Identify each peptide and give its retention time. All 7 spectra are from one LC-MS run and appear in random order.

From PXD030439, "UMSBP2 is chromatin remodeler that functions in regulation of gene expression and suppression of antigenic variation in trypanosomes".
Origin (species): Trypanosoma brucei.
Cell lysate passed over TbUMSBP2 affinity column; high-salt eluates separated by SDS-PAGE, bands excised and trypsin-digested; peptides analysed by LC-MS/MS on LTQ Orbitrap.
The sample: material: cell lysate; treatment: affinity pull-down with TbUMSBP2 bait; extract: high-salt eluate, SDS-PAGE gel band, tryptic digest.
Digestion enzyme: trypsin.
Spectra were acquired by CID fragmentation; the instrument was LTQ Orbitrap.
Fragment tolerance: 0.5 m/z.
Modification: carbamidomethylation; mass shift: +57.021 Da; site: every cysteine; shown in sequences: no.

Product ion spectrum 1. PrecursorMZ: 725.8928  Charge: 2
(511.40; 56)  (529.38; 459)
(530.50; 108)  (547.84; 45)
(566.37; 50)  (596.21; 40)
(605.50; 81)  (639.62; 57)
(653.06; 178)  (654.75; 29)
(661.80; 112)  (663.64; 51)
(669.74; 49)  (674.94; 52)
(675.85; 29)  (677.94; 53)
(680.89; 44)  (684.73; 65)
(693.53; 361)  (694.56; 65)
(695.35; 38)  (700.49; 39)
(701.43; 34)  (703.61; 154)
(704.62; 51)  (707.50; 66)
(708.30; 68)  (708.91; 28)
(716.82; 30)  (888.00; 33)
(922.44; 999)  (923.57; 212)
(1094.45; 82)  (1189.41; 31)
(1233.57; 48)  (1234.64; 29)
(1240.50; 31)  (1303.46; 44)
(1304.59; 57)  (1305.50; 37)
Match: IKDYMRDPTLAK, probability 0.99
Peaks accounted for:
ion	m/z
y5-H2O	511.40
y5	529.38
y5 isotope	530.50
y9++	547.84
y10++	605.50
b11++	653.06
precursor-H2O++	716.82
b7	922.44
b7 isotope	923.57
y9	1094.45
b10	1233.57
b10 isotope	1234.64
b11	1304.59
b11 isotope	1305.50
Retention time: 22.9 min

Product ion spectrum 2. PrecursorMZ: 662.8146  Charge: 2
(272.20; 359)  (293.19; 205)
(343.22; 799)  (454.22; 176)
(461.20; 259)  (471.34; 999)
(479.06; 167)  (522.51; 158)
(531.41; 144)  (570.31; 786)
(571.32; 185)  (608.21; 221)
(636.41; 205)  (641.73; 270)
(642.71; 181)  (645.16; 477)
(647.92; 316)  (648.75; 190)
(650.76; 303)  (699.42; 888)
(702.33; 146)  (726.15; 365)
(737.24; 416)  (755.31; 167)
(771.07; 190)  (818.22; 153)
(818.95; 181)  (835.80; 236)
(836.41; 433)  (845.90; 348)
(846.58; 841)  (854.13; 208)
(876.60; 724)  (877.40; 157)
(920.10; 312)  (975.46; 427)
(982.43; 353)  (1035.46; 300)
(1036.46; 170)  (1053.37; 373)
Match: EGYEFEVQAPR, probability 0.99
Peaks accounted for:
ion	m/z
y2	272.20
y3	343.22
y4-NH3	454.22
b4-H2O	461.20
y4	471.34
b4	479.06
y5	570.31
y5 isotope	571.32
b5-H2O	608.21
y6	699.42
b6-H2O	737.24
b6	755.31
y7	846.58
y8	975.46
b8	982.43
b9-H2O	1035.46
b9	1053.37
Retention time: 28.5 min

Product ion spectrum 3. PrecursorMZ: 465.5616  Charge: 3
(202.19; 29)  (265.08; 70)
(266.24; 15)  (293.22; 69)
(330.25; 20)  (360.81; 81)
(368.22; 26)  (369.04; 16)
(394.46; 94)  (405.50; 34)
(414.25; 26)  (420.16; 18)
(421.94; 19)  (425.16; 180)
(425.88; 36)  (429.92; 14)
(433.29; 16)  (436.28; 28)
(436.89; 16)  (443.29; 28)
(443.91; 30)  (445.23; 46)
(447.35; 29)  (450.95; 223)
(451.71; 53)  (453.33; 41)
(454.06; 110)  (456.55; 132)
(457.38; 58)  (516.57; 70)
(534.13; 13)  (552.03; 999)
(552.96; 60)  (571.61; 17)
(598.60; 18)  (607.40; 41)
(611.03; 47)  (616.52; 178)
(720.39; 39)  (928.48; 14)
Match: YEAEDKAQRER, probability 0.99
Peaks accounted for:
ion	m/z
a2	265.08
b2	293.22
y5++	330.25
y6++	394.46
y8++	516.57
y9++	552.03
y10-H2O++	607.40
b10++	611.03
y10++	616.52
Retention time: 13.7 min

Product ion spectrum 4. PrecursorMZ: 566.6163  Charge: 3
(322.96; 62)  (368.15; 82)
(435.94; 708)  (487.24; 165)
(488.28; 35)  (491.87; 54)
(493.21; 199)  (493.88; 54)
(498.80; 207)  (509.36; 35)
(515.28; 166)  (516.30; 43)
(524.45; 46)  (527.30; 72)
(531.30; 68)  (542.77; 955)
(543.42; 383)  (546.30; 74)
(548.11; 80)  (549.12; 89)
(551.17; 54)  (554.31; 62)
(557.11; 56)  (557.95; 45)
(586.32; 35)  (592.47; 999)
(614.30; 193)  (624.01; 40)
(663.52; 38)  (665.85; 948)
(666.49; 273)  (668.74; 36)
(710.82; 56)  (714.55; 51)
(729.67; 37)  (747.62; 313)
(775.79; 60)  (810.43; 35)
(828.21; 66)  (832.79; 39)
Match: FGYFVVDPETRPDR, probability 0.99
Peaks accounted for:
ion	m/z
b3	368.15
y7++	435.94
a4	487.24
y8++	493.21
y12+++	498.80
b4	515.28
b4 isotope	516.30
y9++	542.77
a5	586.32
y10++	592.47
b5	614.30
y11++	665.85
y12++	747.62
y13++	775.79
b7-H2O	810.43
Retention time: 32.1 min

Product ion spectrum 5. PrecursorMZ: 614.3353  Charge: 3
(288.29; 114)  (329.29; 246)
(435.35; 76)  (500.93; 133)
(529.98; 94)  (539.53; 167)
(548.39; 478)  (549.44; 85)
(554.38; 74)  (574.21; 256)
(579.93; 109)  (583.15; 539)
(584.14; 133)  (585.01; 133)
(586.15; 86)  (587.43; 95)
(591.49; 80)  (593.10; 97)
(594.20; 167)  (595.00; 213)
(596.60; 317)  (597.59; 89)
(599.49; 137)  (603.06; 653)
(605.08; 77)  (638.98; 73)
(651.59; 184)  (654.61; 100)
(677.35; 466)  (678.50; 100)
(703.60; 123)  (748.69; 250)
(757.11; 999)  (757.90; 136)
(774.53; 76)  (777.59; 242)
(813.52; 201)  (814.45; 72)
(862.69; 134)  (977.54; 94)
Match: SKIPLDPLDNAELM(+15.99)LR, probability 0.99
Peaks accounted for:
ion	m/z
y2	288.29
b3	329.29
y3	435.35
b5	539.53
y4	548.39
y4 isotope	549.44
b11++	583.15
y10++	594.20
b6	654.61
y5	677.35
y5 isotope	678.50
y13++	757.11
b14++	777.59
y14++	813.52
y7	862.69
y8	977.54
Retention time: 35.6 min

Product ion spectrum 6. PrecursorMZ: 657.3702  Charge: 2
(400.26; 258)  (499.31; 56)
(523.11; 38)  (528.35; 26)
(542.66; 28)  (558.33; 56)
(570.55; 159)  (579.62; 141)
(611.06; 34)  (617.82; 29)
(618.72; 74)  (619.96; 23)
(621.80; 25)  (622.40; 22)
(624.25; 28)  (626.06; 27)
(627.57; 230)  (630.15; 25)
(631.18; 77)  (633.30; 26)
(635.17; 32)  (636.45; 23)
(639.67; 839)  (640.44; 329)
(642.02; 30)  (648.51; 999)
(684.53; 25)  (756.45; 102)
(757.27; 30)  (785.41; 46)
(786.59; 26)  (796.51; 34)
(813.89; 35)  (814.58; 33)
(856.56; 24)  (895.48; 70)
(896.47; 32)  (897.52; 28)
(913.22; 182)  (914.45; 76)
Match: RLEEIDRNIR, probability 0.98
Peaks accounted for:
ion	m/z
b4	528.35
y4	558.33
b9++ or y9-H2O++	570.55
y9++	579.62
b5-NH3	624.25
precursor-H2O++	648.51
b6	756.45
b6 isotope	757.27
b7-NH3	895.48
b7-NH3 isotope	896.47
Retention time: 20.6 min

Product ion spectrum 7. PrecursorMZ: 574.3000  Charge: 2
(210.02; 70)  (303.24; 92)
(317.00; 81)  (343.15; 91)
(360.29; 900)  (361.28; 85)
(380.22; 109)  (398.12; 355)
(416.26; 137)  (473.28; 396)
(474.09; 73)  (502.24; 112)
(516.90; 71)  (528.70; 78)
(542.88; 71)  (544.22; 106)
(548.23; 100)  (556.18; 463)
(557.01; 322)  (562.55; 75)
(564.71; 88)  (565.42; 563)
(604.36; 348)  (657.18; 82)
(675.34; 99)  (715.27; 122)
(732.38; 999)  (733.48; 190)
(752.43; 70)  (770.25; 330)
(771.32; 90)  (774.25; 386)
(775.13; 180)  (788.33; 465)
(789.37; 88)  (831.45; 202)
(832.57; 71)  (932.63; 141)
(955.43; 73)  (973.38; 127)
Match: GSATVQMLGQR, probability 0.99
Peaks accounted for:
ion	m/z
y2	303.24
y3-NH3	343.15
y3	360.29
y3 isotope	361.28
b5-H2O	398.12
b5	416.26
y4	473.28
y4 isotope	474.09
y9++	502.24
b6	544.22
precursor-H2O++	565.42
y5	604.36
b7	675.34
y6	732.38
y6 isotope	733.48
b8	788.33
b8 isotope	789.37
y7	831.45
y7 isotope	832.57
y8	932.63
b10-H2O	955.43
b10	973.38
Retention time: 23.4 min